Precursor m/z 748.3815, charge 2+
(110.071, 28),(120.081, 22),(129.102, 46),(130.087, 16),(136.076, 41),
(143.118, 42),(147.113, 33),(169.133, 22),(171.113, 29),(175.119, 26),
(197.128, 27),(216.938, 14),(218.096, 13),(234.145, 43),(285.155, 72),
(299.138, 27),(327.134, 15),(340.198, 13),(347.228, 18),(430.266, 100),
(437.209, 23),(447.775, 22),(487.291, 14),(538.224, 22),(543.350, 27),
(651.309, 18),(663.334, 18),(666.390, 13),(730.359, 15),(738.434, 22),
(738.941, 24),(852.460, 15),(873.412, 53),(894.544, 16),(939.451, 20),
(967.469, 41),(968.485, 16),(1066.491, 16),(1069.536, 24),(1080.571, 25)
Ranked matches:
#1 AVNMLDADHVPVSK (almost certain, 99%)
Mods: none | Monoisotopic mass: 1494.7501 Da | Bond coverage: 9 of 13 | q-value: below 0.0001 | Protein's organism: Mus musculus | Order taken from the database: A1-V2, A7-D8, H9-V10, P11-V12
Peak annotations:
  430.266 y4
  285.155 b3
  129.102 y1-H2O
  234.145 y2
  143.118 a2
  967.469 y9
  147.113 y1
  171.113 b2
  110.071 imm. H
  197.128 internal-VP
  1080.571 y10
  169.133 internal-VP-CO
  663.334 y12²⁺
  130.087 y1-NH3
  1066.491 b10
  852.460 y8
  666.390 y6

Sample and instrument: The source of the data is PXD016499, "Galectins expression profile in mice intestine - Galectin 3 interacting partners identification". The sample originates from Mus musculus. The sample: strain: C57BL/6; material: jejunum enterocytes. The enzyme used for digestion was trypsin. Fragment ions were generated by HCD.